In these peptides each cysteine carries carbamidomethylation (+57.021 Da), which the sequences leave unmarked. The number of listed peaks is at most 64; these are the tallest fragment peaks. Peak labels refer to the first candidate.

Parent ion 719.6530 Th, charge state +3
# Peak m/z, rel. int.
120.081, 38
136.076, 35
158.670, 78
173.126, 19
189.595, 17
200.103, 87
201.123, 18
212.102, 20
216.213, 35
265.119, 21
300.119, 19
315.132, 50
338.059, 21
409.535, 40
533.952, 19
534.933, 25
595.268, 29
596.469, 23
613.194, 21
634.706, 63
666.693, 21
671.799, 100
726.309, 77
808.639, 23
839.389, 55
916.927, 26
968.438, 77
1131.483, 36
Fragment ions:
y4: 595.268
y5 +M: 726.309
y6 +I: 839.389
y7 +E: 968.438
y8 +Y: 1131.483
y10²⁺ +PN: 671.799
b2 +AQ: 200.103
b3 +D: 315.132
int(NP): 212.102
imm. Y: 136.076
Plausible peptides:
1. AQDVDATNPNYEIMCM(ox)IR, 0.90
Molecular formula: C88H141N25O32S3
Calculated monoisotopic mass: 2155.9337 Da
Error: +1.6 ppm
Intensity explained: 52%
Backbone bonds with an ion: 8 of 17
Protein's organism: Homo sapiens
Stretches of unproven order: A1-Q2, V4-N8, P9-N10, C15-R18

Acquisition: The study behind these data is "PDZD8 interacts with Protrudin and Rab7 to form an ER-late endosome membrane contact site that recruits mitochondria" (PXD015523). Organism(s): Homo sapiens. The study identifies interaction partners of the ER protein PDZD8 and of Protrudin (ZFYVE27) to characterise an ER–late endosome membrane contact site. Endogenous proteins were immunoprecipitated from crosslinked HCT116 cells with anti-PDZD8 or anti-Protrudin antibodies, or without antibody as control, in three biological replicates each, and analysed by label-free mass spectrometry. DSP-crosslinked HCT116 lysates; antibody pull-down on protein G magnetic beads, on-column trypsin digestion, C18 StageTips; 50 cm PepMap column, 140 min gradient, Q Exactive Plus, data-dependent top-10 HCD; MaxQuant/Andromeda peak lists. Recorded for this sample: strain: HCT116; material: cells; treatment: DSP crosslinking; extract: immunoprecipitation, on-bead tryptic digest. Digestion enzyme: trypsin. The spectra were recorded on Q Exactive Plus. Note that fragments of known charge are reported as if singly charged.